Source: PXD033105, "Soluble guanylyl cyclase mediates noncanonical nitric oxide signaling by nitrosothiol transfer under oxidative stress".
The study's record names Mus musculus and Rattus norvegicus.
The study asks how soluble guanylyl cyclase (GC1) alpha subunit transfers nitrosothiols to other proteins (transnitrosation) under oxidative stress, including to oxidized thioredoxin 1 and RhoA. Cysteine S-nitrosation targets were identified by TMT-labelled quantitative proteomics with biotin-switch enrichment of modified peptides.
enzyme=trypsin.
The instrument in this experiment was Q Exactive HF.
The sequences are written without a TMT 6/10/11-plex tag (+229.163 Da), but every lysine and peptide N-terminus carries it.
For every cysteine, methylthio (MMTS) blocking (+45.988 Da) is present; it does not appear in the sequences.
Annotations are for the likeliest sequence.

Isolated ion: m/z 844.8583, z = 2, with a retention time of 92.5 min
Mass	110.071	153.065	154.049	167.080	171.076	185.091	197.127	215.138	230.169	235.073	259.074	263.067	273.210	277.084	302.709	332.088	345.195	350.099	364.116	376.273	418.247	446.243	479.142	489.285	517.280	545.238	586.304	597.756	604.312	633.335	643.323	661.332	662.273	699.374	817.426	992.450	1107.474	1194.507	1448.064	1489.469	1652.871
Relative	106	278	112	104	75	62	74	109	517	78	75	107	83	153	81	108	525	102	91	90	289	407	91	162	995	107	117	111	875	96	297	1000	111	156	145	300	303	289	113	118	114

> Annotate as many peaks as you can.
b1+ +D	345.20
b2+ +T	446.24
b3+ +A	517.28
b4+ +S	604.31
b5+ +G	661.33
b8+ +PSM[Oxidation]	992.45
b9+ +D	1107.47
b10+ +S	1194.51
b4-H2O+	586.30
b5-H2O+	643.32
a2+	418.25
a3+	489.29
a5+	633.34
internal PS-H2O	167.08
internal PS	185.09
internal SM[Oxidation]	235.07
internal M[Oxidation]E-H2O	259.07
internal M[Oxidation]D	263.07
internal M[Oxidation]E	277.08
internal SM[Oxidation]D-H2O	332.09
internal SM[Oxidation]D	350.10
internal SM[Oxidation]E	364.12
internal DSM[Oxidation]E	479.14
cleaved tag	230.17

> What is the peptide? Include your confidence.
DTASGPSM[Oxidation]DSM[Oxidation]ELS
Confidence: high, 99%

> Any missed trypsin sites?
There are none.

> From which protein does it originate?
Cullin-associated NEDD8-dissociated protein 2 (Cand2, Q9R0L4, Rattus norvegicus), residues 1260 to 1273.

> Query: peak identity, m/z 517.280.
Peak m/z 517.280 -> b3+: the first 3 residues (DTA), charge 1+.